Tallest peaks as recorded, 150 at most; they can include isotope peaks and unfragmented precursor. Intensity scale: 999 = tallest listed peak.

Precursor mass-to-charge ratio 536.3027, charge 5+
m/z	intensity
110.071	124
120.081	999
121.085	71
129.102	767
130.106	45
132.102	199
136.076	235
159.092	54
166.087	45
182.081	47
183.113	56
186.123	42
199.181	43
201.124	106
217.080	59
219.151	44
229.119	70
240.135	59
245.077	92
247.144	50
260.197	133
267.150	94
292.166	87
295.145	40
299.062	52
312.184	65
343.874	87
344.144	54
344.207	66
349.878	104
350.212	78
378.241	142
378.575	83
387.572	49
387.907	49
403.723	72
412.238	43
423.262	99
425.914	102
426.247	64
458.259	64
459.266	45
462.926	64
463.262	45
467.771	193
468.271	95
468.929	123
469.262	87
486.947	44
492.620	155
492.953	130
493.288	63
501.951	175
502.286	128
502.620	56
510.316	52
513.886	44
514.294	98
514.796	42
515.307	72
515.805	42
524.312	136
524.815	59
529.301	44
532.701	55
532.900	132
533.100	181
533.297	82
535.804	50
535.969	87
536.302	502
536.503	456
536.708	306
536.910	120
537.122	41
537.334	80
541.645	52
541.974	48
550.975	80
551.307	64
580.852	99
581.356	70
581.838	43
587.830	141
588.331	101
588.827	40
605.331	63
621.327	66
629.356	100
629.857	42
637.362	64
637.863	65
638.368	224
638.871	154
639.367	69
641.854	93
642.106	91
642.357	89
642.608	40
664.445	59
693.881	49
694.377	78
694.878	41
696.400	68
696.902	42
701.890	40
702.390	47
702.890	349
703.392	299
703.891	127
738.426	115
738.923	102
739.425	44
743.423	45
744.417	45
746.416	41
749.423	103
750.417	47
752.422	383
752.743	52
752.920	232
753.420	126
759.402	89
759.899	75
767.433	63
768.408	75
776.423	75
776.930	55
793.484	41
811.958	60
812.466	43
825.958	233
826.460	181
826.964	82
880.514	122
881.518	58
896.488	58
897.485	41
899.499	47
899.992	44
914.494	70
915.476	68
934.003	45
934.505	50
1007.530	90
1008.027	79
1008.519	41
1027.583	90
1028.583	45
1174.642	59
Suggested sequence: ERRNIHKLLDEVFFSEKIYKL
Assignment confidence: 99%
Also possible: none close
Molecular formula: C124H197N33O33
Calculated monoisotopic mass: 2676.4752 Da
Error: +0.7 ppm
Intensity explained: 70%
Source protein: Proteasome subunit alpha type-4 (PSMA4, P25789)
Position in protein: 48-68
Precursor neutral mass: 2676.477 Da
Annotation: 132.10 y1, 260.20 y2, 423.26 y3, 664.45 y5, 793.48 y6, 880.51 y7, 1027.58 y8, 514.29 y8^2+, 1174.64 y9, 587.83 y9^2+, 637.36 y10^2+, 701.89 y11^2+, 759.40 y12^2+, 403.72 b6^2+, 467.77 b7^2+, 312.18 b7^3+, 524.31 b8^2+, 349.88 b8^3+, 580.85 b9^2+, 387.57 b9^3+, 638.37 b10^2+, 425.91 b10^3+, 702.89 b11^2+, 468.93 b11^3+, 752.42 b12^2+, 501.95 b12^3+, 825.96 b13^2+, 550.98 b13^3+, 899.50 b14^2+, 1007.53 b16^2+, 515.31 b8-18^2+, 693.88 b11-18^2+, 694.38 b11-17^2+, 743.42 b12-18^2+, 934.00 b15-18^2+, 532.70 p-18^5+, 532.90 p-17^5+, 536.30 p^5+, 201.12 int LD-28, 217.08 int SE, 219.15 int VF-28, 229.12 int LD, 245.08 int DE, 247.14 int VF, 267.15 int FF-28, 292.17 int YK, 295.15 int FF, 344.14 int DEV, 458.26 int SEKI, 493.29 int NIHK, 110.07 imm H, 120.08 imm F, 136.08 imm Y, 121.09 imm F 13C, 350.21 b8^3+ 13C, 387.91 b9^3+ 13C, 426.25 b10^3+ 13C, 468.27 b7^2+ 13C, 469.26 b11^3+ 13C, 502.29 b12^3+ 13C, 502.62 b12^3+ 13C2, 514.80 y8^2+ 13C, 515.81 b8-18^2+ 13C, 524.82 b8^2+ 13C, 533.10 p-17^5+ 13C, 533.30 p-17^5+ 13C2, 536.50 p^5+ 13C, 536.71 p^5+ 13C2, 536.91 p^5+ 13C3, 551.31 b13^3+ 13C, 581.36 b9^2+ 13C, 588.33 y9^2+ 13C, 588.83 y9^2+ 13C2, 637.86 y10^2+ 13C, 638.87 b10^2+ 13C, 639.37 b10^2+ 13C2, 694.88 b11-17^2+ 13C, 702.39 y11^2+ 13C, 703.39 b11^2+ 13C, 703.89 b11^2+ 13C2, 752.92 b12^2+ 13C, 753.42 b12^2+ 13C2, 759.90 y12^2+ 13C, 826.46 b13^2+ 13C, 826.96 b13^2+ 13C2, 881.52 y7 13C, 934.51 b15-18^2+ 13C, 1008.03 b16^2+ 13C, 1028.58 y8 13C

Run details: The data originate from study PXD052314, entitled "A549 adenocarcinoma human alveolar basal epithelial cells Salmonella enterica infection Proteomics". Species in the dataset: Escherichia coli and Homo sapiens. A549 cells infected with Salmonella enterica; MAPP proteasome-peptide isolation, proteasome pull-down and whole-cell extract; trypsin digestion for shotgun; label-free LC-MS/MS on Orbitrap Exploris 480. Conditions of this sample: strain: A549; material: cells. There was no protease digestion in this experiment. MS instrument: Orbitrap Exploris 480 | fragmentation: HCD.